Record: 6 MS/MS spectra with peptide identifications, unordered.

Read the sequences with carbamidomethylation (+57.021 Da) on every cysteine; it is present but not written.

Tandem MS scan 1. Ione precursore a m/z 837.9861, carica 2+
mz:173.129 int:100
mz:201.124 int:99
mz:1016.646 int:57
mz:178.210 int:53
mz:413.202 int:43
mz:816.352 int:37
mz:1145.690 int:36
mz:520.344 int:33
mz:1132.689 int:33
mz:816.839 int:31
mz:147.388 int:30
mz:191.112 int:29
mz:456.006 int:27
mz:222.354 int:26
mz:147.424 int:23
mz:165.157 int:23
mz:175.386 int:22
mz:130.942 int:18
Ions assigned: y4 (520.344) | y10 (1016.646) | y11 (1145.690) | b2 (201.124) | b4-18 (413.202) | a2 (173.129)
Proposed sequence: TVETVEGGGLIVFLLK
Conf.: probable, 90%
Intensity explained: 51%; Backbone bonds with an ion: 4 of 15

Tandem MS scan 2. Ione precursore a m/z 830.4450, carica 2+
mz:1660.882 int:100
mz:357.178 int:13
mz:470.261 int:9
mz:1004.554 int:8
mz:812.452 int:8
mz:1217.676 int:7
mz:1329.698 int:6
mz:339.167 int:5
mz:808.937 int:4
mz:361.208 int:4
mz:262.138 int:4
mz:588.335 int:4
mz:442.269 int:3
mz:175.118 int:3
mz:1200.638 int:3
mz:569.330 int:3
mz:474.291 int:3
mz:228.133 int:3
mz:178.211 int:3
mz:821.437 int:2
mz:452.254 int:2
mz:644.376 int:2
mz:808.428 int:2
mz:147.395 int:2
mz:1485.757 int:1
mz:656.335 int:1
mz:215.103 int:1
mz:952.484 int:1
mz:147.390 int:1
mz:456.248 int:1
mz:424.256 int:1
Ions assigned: y1 (175.118) | y9 (1004.554) | y11 (1217.676) | b2 (215.103) | b6 (656.335) | b9 (952.484) | b14 (1485.757) | y11-17 (1200.638) | y12-17 (1329.698) | precursor-18^2 (821.437)
Proposed sequence: [Acetyl]-ATVEGRPAQYGVTLR
Conf.: probable, 90%
Intensity explained: 17%; Backbone bonds with an ion: 5 of 14

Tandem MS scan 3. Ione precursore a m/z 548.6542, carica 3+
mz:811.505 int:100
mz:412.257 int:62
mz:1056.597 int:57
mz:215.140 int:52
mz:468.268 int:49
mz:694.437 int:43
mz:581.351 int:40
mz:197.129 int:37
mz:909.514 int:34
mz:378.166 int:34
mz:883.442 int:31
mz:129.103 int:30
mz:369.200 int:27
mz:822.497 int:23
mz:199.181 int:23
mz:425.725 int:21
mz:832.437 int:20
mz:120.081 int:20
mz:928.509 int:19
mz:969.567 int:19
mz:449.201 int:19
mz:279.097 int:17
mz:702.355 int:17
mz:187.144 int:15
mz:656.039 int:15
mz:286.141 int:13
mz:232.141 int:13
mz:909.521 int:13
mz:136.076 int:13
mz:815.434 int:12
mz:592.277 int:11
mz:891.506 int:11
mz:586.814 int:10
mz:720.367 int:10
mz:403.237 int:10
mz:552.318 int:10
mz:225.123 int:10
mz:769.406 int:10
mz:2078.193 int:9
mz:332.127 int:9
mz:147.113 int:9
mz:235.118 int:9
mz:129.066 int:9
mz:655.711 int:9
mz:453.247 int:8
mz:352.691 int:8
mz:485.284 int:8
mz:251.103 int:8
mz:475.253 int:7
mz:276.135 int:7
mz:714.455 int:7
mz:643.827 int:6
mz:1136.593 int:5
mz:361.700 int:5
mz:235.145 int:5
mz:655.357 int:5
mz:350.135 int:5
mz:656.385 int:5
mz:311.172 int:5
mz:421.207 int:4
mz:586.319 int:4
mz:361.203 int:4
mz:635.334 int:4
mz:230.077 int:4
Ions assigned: y1 (147.113) | y6 (714.455) | y7 (811.505) | b2 (235.118) | b5 (592.277) | b6 (720.367) | y1-18 (129.103) | b6-18 (702.355) | b7-18 (815.434)
Proposed sequence: HPDLEKIPNLQVIK
Conf.: probable, 90%
Intensity explained: 18%; Backbone bonds with an ion: 6 of 13

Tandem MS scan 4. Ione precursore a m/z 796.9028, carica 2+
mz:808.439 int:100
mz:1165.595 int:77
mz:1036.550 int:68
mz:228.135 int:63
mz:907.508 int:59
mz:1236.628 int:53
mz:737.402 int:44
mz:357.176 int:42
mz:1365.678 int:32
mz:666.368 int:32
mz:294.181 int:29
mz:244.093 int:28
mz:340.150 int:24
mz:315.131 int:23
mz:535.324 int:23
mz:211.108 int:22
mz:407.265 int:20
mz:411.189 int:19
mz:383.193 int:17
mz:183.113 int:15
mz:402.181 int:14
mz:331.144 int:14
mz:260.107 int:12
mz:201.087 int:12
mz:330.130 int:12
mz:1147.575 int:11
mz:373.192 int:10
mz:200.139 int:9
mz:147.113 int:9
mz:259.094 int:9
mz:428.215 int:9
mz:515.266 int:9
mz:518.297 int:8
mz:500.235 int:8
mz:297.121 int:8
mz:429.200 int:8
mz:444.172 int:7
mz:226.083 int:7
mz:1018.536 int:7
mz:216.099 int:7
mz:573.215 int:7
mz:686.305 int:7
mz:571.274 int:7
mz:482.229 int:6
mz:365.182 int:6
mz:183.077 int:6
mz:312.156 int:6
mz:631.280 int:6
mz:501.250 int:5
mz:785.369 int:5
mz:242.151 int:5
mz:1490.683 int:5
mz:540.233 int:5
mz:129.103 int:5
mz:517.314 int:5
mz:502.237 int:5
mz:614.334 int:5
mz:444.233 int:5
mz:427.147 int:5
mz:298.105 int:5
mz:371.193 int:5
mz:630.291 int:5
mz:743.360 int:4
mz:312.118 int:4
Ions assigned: y1 (147.113) | y2 (294.181) | y3 (407.265) | y4 (535.324) | y5 (666.368) | y6 (737.402) | y7 (808.439) | y8 (907.508) | y9 (1036.550) | y10 (1165.595) | y11 (1236.628) | y12 (1365.678) | b2 (228.135) | b3 (357.176) | b4 (428.215) | b6 (686.305) | b7 (785.369) | y1-18 (129.103) | y4-18 (517.314) | y4-17 (518.297) | y9-18 (1018.536) | y10-18 (1147.575) | b2-17 (211.108) | b3-17 (340.150) | b4-17 (411.189) | b5-17 (540.233) | a2 (200.139) | int. EA-18 (183.077) | int. EA (201.087) | int. NE-28 (216.099) | int. NE-18 (226.083) | int. QI (242.151) | int. NE (244.093) | int. EE (259.094) | int. MQ (260.107) | int. NEA-18 (297.121) | int. EAE-18 (312.118) | int. NEA (315.131) | int. EAE (330.130) | int. AMQ (331.144) | int. EVAA (371.193) | int. MQI (373.192) | int. AAMQ (402.181) | int. AEEV (429.200) | int. NEAE (444.172)
Proposed sequence: LNEAEEVAAMQIFK
Conf.: secure, 99%
Intensity explained: 88%; Backbone bonds with an ion: 12 of 13

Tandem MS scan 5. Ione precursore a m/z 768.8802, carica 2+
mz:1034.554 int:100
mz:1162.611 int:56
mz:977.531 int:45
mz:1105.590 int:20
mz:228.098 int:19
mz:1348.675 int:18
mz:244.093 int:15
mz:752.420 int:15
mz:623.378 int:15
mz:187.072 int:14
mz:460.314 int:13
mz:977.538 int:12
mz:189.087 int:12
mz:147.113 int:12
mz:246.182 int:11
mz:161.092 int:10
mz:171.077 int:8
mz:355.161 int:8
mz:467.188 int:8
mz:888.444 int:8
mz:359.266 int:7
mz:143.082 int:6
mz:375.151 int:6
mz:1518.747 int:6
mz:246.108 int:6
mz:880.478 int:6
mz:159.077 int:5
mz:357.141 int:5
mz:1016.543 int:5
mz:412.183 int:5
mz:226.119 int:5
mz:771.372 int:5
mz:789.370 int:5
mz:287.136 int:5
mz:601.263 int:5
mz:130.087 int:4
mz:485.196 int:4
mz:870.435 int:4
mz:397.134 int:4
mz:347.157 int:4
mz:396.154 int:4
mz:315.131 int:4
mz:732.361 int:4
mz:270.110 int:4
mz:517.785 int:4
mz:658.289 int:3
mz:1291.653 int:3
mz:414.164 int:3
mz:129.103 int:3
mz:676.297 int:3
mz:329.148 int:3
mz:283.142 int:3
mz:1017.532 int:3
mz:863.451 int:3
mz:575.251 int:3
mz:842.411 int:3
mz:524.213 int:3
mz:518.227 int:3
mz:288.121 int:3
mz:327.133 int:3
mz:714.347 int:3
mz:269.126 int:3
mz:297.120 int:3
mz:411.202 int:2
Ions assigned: y1 (147.113) | y2 (246.182) | y3 (359.266) | y4 (460.314) | y5 (623.378) | y6 (752.420) | y7 (880.478) | y8 (977.531) | y9 (1034.554) | y9^2 (517.785) | y10 (1105.590) | y11 (1162.611) | y12 (1291.653) | y13 (1348.675) | b2 (189.087) | b3 (246.108) | b4 (375.151) | y1-18 (129.103) | y1-17 (130.087) | y7-17 (863.451) | y9-18 (1016.543) | y9-17 (1017.532) | b2-18 (171.077) | b3-18 (228.098) | b4-18 (357.141) | b5-18 (414.164) | b6-18 (485.196) | a2 (161.092) | a4 (347.157) | int. TG (159.077) | int. GE (187.072) | int. PQ (226.119) | int. GEG (244.093) | int. TGE-18 (270.110) | int. GPQ (283.142) | int. TGE (288.121) | int. GEGA (315.131) | int. PQE (355.161) | int. GPQE (412.183) | int. PQEY (518.227) | int. PQEYTL (732.361)
Proposed sequence: STGEGAGPQEYTLVK
Conf.: secure, 99%
Intensity explained: 83%; Backbone bonds with an ion: 13 of 14; Taxon: Trichoplusia ni

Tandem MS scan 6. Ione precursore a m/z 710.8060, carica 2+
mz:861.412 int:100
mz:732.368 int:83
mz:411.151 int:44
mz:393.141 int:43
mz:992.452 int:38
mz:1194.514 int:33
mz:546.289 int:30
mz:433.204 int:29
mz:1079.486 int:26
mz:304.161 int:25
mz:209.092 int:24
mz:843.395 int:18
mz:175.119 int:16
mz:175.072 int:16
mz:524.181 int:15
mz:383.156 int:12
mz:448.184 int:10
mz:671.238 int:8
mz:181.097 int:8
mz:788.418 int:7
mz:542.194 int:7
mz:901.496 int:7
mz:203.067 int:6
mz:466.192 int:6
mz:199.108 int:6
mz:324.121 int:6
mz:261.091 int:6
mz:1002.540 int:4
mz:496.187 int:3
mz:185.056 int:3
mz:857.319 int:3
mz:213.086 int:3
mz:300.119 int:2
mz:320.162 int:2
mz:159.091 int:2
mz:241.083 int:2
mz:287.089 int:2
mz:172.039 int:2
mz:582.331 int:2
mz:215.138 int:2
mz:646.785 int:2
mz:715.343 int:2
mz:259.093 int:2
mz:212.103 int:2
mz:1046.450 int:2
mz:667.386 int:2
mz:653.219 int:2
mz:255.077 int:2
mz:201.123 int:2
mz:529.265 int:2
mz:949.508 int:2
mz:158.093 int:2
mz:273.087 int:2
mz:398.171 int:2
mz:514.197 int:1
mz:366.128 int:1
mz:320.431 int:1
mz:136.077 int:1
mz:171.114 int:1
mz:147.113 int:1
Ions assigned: y1 (175.119) | y2 (304.161) | y3 (433.204) | y4 (546.289) | y5 (732.368) | y6 (861.412) | y7 (992.452) | y8 (1079.486) | y9 (1194.514) | y1-17 (158.093) | y4-17 (529.265) | y5-17 (715.343) | y6-18 (843.395) | b2-18 (209.092) | b3-18 (324.121) | b4-18 (411.151) | b5-18 (542.194) | b6-18 (671.238) | b7-18 (857.319) | a2 (199.108) | int. DS-28 (175.072) | int. DS-18 (185.056) | int. DS (203.067) | int. PD (213.086) | int. EE-18 (241.083) | int. EE (259.093) | int. ME (261.091) | int. PDS (300.119) | W immonium (159.091)
Proposed sequence: EPDSMEWLEER
Conf.: secure, 99%
Intensity explained: 78%; Backbone bonds with an ion: 9 of 10; Taxon: Trichoplusia ni

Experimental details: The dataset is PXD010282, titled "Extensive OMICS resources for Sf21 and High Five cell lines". Species in the dataset: Spodoptera frugiperda and Trichoplusia ni. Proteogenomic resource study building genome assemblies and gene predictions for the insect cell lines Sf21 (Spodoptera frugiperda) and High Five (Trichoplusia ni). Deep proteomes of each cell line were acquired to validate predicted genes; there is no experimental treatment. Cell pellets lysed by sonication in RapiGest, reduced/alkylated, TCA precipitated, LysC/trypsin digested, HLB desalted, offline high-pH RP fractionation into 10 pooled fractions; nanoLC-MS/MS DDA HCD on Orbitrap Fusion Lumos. The peptides result from digestion with trypsin. Fragments with a clear isotope pattern were recalculated as singly charged ions.